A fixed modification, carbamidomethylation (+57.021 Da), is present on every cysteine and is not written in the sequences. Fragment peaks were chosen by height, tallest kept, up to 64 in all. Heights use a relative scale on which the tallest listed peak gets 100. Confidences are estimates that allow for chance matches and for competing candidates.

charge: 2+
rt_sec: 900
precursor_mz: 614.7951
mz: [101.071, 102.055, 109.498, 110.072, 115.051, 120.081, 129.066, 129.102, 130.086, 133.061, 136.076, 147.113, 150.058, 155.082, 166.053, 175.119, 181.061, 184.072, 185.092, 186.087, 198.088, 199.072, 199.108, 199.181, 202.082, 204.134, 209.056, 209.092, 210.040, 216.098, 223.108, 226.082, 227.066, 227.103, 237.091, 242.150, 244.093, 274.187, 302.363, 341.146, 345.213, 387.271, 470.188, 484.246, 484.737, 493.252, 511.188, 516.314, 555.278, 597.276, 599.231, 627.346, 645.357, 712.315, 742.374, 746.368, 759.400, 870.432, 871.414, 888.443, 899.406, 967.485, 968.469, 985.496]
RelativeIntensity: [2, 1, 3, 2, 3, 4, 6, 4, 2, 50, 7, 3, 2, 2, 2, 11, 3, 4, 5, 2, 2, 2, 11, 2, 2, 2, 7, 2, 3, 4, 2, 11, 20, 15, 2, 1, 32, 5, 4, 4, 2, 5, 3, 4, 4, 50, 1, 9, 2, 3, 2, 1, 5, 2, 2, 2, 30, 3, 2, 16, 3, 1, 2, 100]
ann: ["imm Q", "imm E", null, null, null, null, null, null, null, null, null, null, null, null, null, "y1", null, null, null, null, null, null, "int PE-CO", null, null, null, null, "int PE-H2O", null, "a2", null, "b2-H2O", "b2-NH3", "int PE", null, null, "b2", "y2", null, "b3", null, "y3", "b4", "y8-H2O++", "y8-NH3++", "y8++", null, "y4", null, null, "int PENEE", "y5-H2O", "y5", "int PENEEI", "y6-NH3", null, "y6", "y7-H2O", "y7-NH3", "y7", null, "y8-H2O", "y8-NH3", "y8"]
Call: DQPENEEIVR
Confidence: 99%
PTMs: none
Intensity explained: 71%
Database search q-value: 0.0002
Measured neutral mass: 1227.576 Da
Residues whose order the peaks leave open: D1-Q2

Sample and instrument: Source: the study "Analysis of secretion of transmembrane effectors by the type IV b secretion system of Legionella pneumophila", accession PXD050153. Sample species: Legionella pneumophila. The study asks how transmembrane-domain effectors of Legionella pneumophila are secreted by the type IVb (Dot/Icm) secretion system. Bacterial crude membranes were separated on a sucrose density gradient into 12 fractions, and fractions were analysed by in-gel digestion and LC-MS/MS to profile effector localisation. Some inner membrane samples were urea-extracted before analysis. Digest: trypsin. Fragmentation was carried out by HCD, with Q Exactive as the instrument.